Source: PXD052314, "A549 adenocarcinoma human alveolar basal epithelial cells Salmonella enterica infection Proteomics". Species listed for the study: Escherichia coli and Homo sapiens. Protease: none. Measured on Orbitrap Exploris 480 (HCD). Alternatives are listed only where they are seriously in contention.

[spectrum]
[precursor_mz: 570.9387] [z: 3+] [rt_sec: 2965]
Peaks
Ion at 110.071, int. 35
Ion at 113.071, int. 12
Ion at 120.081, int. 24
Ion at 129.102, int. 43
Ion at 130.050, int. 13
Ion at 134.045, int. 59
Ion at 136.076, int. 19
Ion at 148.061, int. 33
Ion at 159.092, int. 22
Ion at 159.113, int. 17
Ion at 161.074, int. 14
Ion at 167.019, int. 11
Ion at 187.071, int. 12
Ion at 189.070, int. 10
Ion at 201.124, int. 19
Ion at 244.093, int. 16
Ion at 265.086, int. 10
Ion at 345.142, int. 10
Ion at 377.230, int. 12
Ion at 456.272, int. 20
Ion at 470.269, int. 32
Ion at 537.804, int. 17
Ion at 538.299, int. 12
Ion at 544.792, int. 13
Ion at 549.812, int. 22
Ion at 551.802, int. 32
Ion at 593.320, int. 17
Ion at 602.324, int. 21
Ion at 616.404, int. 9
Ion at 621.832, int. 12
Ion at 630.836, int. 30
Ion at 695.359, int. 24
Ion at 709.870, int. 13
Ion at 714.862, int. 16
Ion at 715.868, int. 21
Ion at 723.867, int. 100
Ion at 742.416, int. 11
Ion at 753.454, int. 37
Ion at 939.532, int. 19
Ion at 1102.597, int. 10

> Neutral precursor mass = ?
Taking the proton mass 1.00728 off the m/z and then multiplying by 3 gives 1709.794 Da.

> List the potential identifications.
RKAFLHWYTGEGMD, probability 98%

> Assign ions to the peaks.
m/z 134.05: y1
m/z 265.09: y2
m/z 753.45: b6
m/z 377.23: b6^2+
m/z 939.53: b7
m/z 470.27: b7^2+
m/z 1102.60: b8
m/z 551.80: b8^2+
m/z 602.32: b9^2+
m/z 630.84: b10^2+
m/z 695.36: b11^2+
m/z 723.87: b12^2+
m/z 593.32: b9-H2O^2+
m/z 621.83: b10-H2O^2+
m/z 714.86: b12-H2O^2+
m/z 161.07: GM-CO internal
m/z 187.07: GE internal
m/z 189.07: GM internal
m/z 244.09: GEG internal
m/z 345.14: TGEG internal
m/z 110.07: immonium H
m/z 120.08: immonium F
m/z 136.08: immonium Y
m/z 159.09: immonium W

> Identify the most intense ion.
m/z 723.867 is assigned as b12^2+, that is, the first 12 residues (RKAFLHWYTGEG), charge 2+.

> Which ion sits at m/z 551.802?
m/z 551.802 is labelled b8^2+, which refers to the first 8 residues (RKAFLHWY), charge 2+.